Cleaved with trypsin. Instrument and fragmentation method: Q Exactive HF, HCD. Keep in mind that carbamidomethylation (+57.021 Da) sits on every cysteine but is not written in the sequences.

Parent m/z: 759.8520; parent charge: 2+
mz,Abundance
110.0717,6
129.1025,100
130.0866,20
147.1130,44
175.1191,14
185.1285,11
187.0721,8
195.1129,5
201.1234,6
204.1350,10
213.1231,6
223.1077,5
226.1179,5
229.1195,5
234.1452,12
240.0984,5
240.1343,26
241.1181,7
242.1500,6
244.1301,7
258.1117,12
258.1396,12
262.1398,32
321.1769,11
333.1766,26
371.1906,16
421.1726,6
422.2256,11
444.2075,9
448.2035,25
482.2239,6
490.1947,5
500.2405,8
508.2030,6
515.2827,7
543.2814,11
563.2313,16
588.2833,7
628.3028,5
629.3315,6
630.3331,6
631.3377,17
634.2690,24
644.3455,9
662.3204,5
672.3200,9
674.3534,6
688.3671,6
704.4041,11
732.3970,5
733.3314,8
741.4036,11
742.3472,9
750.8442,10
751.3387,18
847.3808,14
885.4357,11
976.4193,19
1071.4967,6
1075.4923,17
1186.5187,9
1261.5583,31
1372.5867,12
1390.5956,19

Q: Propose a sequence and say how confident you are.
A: KEGEVENVADDADK
Probability: 0.99
Also possible: none

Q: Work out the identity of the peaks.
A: {"129.10": "y(1)-H2O", "130.09": "y(1)-NH3", "147.11": "y(1)", "187.07": "internal-EG", "201.12": "internal-EV-CO", "229.12": "internal-EV", "240.13": "b(2)-H2O", "241.12": "b(2)-NH3", "244.13": "y(2)-H2O", "262.14": "y(2)", "333.18": "y(3)", "444.21": "b(4)", "448.20": "y(4)", "515.28": "a(5)", "543.28": "b(5)", "563.23": "y(5)", "634.27": "y(6)", "672.32": "b(6)", "733.33": "y(7)", "750.84": "p-H2O++", "751.34": "p-NH3++", "847.38": "y(8)", "885.44": "b(8)", "976.42": "y(9)", "1071.50": "b(10)", "1075.49": "y(10)", "1186.52": "b(11)", "1261.56": "y(12)", "1372.59": "b(13)", "1390.60": "y(13)"}

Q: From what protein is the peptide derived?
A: Heat shock protein 90 (hsp-90, Q18688, Caenorhabditis elegans), residues 232 to 245.